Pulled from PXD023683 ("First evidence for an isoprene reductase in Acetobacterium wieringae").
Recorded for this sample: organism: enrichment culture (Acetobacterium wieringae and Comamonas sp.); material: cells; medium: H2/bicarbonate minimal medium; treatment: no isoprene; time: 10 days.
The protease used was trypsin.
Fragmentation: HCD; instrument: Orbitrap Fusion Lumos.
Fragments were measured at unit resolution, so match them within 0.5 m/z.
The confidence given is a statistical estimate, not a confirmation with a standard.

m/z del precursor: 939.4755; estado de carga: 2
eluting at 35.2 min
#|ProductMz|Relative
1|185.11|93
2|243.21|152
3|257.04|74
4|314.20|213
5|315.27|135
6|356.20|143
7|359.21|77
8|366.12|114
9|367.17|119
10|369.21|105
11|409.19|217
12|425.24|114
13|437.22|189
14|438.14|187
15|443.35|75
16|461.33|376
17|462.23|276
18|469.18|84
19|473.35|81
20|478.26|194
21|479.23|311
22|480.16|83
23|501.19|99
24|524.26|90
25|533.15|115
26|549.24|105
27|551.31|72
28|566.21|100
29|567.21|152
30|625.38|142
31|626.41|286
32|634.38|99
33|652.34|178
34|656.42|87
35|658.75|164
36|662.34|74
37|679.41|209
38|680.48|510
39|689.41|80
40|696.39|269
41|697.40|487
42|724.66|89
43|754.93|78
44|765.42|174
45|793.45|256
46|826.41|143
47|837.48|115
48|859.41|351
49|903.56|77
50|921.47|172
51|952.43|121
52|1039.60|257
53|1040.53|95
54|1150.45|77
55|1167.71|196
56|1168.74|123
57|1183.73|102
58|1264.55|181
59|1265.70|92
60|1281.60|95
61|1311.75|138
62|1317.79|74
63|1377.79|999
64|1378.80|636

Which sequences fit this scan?
IAANMPLQSDITVDYAR (0.99)

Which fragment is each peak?
185.11 b2
409.19 y3
473.35 a5
501.19 b5
524.26 y4
680.48 y12-H2O++
689.41 y12++
724.66 y6
754.93 y13++
837.48 y7
952.43 y8
1039.60 y9
1040.53 y9 M+1
1150.45 y10-NH3
1167.71 y10
1168.74 y10 M+1
1377.79 y12
1378.80 y12 M+1

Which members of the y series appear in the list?
y3, y4, y6, y7, y8, y9, y10, y12 and y13.

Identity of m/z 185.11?
m/z 185.11, ion b2, the first 2 residues (IA), charge 1+.

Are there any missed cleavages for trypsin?
There are none.

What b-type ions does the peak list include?
b2 and b5.